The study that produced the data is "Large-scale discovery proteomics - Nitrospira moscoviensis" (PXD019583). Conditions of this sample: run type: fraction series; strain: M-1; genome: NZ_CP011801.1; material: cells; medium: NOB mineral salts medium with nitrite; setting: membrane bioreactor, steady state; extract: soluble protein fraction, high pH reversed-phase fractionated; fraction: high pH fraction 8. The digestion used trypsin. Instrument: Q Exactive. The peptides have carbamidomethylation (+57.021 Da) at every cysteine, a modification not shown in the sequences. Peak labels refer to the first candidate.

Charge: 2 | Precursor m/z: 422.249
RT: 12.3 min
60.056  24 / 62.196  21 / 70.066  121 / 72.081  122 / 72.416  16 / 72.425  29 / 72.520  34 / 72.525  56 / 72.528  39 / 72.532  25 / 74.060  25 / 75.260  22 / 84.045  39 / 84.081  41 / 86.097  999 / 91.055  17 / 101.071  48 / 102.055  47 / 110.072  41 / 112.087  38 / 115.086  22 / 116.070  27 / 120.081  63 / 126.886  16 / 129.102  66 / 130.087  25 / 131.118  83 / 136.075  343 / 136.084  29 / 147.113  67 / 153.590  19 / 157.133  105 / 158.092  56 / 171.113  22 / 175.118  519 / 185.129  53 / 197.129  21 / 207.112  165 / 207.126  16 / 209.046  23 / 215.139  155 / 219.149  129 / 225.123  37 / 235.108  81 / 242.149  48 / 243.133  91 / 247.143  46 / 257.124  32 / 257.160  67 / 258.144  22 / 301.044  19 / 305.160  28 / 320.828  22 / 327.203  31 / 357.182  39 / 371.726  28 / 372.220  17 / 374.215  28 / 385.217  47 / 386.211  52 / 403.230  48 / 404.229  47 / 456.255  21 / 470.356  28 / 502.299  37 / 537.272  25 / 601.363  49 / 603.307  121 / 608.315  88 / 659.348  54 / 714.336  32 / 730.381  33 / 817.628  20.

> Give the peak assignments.
72.081 imm V; 84.045 imm E-H2O; 84.081 imm K-NH3; 86.097 imm L/I; 101.071 imm Q; 102.055 imm E; 129.102 y1-H2O; 130.087 y1-NH3; 147.113 y1; 215.139 a2; 225.123 b2-H2O; 243.133 b2; 257.160 y2-H2O; 258.144 y2-NH3; 327.203 int. VVQ; 385.217 y3-H2O; 403.230 y3; 502.299 y4; 601.363 y5

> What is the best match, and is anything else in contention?
LEVVQQK
Est. probability: 90%
Close rivals: none

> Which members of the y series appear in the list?
y1, y3, y4 and y5.